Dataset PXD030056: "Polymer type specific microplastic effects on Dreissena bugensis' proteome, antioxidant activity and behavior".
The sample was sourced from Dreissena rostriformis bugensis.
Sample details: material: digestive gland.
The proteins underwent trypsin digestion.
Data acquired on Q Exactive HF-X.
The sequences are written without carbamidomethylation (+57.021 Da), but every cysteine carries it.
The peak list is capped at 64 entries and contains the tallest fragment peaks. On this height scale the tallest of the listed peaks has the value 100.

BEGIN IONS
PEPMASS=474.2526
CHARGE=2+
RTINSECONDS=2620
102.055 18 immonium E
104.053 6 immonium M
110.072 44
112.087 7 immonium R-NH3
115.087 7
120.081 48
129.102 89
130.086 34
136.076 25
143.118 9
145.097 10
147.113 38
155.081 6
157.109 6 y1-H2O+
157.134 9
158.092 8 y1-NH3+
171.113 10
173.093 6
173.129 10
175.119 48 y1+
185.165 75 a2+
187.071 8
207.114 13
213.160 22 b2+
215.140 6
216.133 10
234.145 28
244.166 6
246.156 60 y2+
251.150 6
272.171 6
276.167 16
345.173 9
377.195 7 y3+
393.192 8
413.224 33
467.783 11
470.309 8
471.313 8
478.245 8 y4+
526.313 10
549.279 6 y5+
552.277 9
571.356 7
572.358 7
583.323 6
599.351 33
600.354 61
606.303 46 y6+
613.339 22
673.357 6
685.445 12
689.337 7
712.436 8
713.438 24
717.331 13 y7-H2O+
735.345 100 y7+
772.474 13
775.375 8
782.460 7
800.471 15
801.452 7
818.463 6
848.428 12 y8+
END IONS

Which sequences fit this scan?
VIEGATMAR (secure, 99%)

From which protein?
Dihydrolipoamide acetyltransferase component of pyruvate dehydrogenase complex (DPMN_092180, A0A9D4L3F9, Dreissena polymorpha), residues 449 to 457.